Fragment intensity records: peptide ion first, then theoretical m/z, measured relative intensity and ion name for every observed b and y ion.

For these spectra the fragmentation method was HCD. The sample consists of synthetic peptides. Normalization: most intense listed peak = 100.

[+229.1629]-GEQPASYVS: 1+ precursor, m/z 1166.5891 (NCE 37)
-----
205.1183, 1 "y2"
287.1917, 14 "b1"
416.2343, 84 "b2"
544.2928, 100 "b3"
623.3035, 2 "y6"
641.3456, 22 "b4"
712.3827, 32 "b5"
799.4147, 44 "b6"
962.4781, 20 "b7"
1061.5465, 7 "b8"
-----

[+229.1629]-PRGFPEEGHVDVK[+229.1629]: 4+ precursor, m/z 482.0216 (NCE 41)
-----
242.1657, 3 "b2²⁺"
270.6764, 3 "b3²⁺"
344.2106, 11 "b4²⁺"
345.2234, 4 "y4²⁺"
376.2757, 58 "y1"
392.7370, 9 "b5²⁺"
412.8823, 4 "b9³⁺"
413.7528, 1 "y5²⁺"
457.2583, 44 "b6²⁺"
475.3441, 69 "y2"
483.3241, 3 "b2"
484.2474, 4 "b11³⁺"
521.7796, 63 "b7²⁺"
550.2903, 100 "b8²⁺"
590.3711, 74 "y3"
618.8198, 7 "b9²⁺"
619.8326, 3 "y9²⁺"
687.4139, 10 "b4"
689.4395, 23 "y4"
725.8674, 3 "b11²⁺"
913.5093, 11 "b6"
1042.5519, 11 "b7"
1099.5734, 26 "b8"
-----

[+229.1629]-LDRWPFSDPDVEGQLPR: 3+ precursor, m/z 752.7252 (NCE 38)
-----
175.1190, 7 "y1"
272.1717, 11 "y2"
307.6948, 14 "b3²⁺"
343.2543, 4 "b1"
385.2558, 3 "y3"
400.7345, 3 "b4²⁺"
449.2608, 2 "b5²⁺"
458.2812, 10 "b2"
505.7669, 2 "y9²⁺"
513.3143, 2 "y4"
522.7950, 4 "b6²⁺"
566.3110, 4 "b7²⁺"
570.3358, 21 "y5"
623.8245, 100 "b8²⁺"
672.3509, 1 "b9²⁺"
699.3784, 9 "y6"
729.8644, 25 "b10²⁺"
779.3986, 5 "b11²⁺"
798.4468, 26 "y7"
800.4617, 3 "b4"
843.9199, 4 "b12²⁺"
872.4306, 3 "b13²⁺"
899.9472, 2 "y15²⁺"
913.4738, 6 "y8"
936.4599, 5 "b14²⁺"
1010.5266, 47 "y9"
1125.5535, 1 "y10"
1212.5854, 2 "y11"
1246.6418, 3 "b8"
-----

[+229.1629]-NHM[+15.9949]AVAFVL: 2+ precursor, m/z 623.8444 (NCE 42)
-----
132.1019, 1 "y1"
231.1703, 3 "y2"
344.2131, 6 "b1"
350.1759, 100 "b4²⁺"
399.7101, 22 "b5²⁺"
435.2287, 7 "b6²⁺"
481.2720, 20 "b2"
628.3074, 2 "b3"
699.3445, 3 "b4"
798.4130, 2 "b5"
869.4501, 2 "b6"
-----

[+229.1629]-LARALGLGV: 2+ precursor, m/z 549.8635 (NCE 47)
-----
118.0863, 51 "y1"
175.1077, 100 "y2"
288.1918, 11 "y3"
321.2184, 14 "b4²⁺"
343.2543, 100 "b1"
345.2133, 6 "y4"
377.7605, 14 "b5²⁺"
406.2712, 49 "b6²⁺"
414.2914, 69 "b2"
462.8132, 11 "b7²⁺"
491.3240, 11 "b8²⁺"
570.3925, 17 "b3"
641.4296, 6 "b4"
685.4355, 9 "y7"
754.5137, 6 "b5"
756.4727, 26 "y8"
811.5352, 14 "b6"
-----

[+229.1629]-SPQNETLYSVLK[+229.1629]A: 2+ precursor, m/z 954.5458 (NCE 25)
-----
317.2022, 57 "b1"
447.3128, 22 "y2"
542.3136, 6 "b3"
560.3969, 17 "y3"
656.3565, 6 "b4"
659.4653, 7 "y4"
746.4974, 17 "y5"
785.3991, 16 "b5"
796.4483, 46 "y12²⁺"
886.4468, 7 "b6"
909.5607, 27 "y6"
910.0219, 100 "b12²⁺"
999.5308, 15 "b7"
1022.6448, 9 "y7"
1123.6924, 13 "y8"
1162.5941, 10 "b8"
1249.6262, 6 "b9"
1348.6946, 7 "b10"
1366.7780, 7 "y10"
1461.7787, 11 "b11"
1591.8893, 29 "y12"
-----

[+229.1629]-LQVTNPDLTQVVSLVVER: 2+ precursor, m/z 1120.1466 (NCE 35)
-----
175.1190, 30 "y1"
304.1616, 4 "y2"
343.2543, 58 "b1"
403.2299, 9 "y3"
471.3128, 100 "b2"
502.2984, 9 "y4"
570.3813, 51 "b3"
615.3824, 6 "y5"
671.4290, 41 "b4"
702.4145, 15 "y6"
727.9143, 2 "y13²⁺"
785.4719, 77 "b5"
801.4828, 11 "y7"
882.5247, 7 "b6"
900.5513, 10 "y8"
997.5516, 38 "b7"
1028.6099, 10 "y9"
1110.6356, 15 "b8"
1129.6576, 20 "y10"
1211.6833, 11 "b9"
1242.7416, 74 "y11"
1339.7419, 8 "b10"
1357.7686, 9 "y12"
1438.8103, 10 "b11"
1454.8213, 98 "y13"
1537.8788, 6 "b12"
1568.8643, 32 "y14"
1624.9108, 4 "b13"
1669.9119, 59 "y15"
1737.9949, 2 "b14"
1768.9803, 23 "y16"
1897.0389, 20 "y17"
-----

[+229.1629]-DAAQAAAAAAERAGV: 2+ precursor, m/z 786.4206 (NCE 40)
-----
118.0863, 3 "y1"
175.1077, 6 "y2"
246.1448, 3 "y3"
345.1971, 100 "b1"
402.2459, 40 "y4"
416.2343, 62 "b2"
487.2714, 55 "b3"
531.2885, 5 "y5"
602.3256, 7 "y6"
614.3256, 3 "y14²⁺"
615.3300, 65 "b4"
663.8518, 14 "b12²⁺"
673.3628, 11 "y7"
686.3671, 45 "b5"
699.3704, 2 "b13²⁺"
727.8811, 4 "b14²⁺"
744.3999, 12 "y8"
757.4042, 41 "b6"
815.4370, 16 "y9"
828.4413, 29 "b7"
886.4741, 21 "y10"
899.4784, 22 "b8"
957.5112, 23 "y11"
970.5155, 12 "b9"
1041.5526, 5 "b10"
1085.5698, 14 "y12"
1156.6069, 16 "y13"
1170.5952, 4 "b11"
1227.6440, 35 "y14"
-----

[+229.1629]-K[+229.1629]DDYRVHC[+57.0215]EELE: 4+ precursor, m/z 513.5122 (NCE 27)
-----
148.0604, 27 "y1"
261.1445, 7 "y2"
351.7312, 2 "b2²⁺"
409.2446, 13 "b3²⁺"
458.2628, 4 "b7³⁺"
511.6063, 2 "b8³⁺"
554.6205, 11 "b9³⁺"
597.6347, 100 "b10³⁺"
617.7797, 1 "y9²⁺"
635.3294, 36 "b11³⁺"
895.9484, 3 "b10²⁺"
-----

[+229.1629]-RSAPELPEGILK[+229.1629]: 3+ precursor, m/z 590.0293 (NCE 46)
-----
193.6393, 6 "b1²⁺"
237.1553, 10 "b2²⁺"
272.6739, 10 "b3²⁺"
321.2003, 24 "b4²⁺"
376.2757, 82 "y1"
385.7216, 100 "b5²⁺"
386.2713, 14 "b1"
442.2636, 13 "b6²⁺"
443.2840, 2 "y6²⁺"
473.3033, 7 "b2"
489.3598, 82 "y2"
490.7899, 9 "b7²⁺"
544.3405, 11 "b3"
555.3113, 7 "b8²⁺"
583.8220, 6 "b9²⁺"
602.4438, 9 "y3"
641.3932, 6 "b4"
659.4653, 43 "y4"
770.4358, 87 "b5"
788.5079, 20 "y5"
883.5199, 11 "b6"
885.5607, 14 "y6"
1109.6152, 3 "b8"
1166.6367, 4 "b9"
-----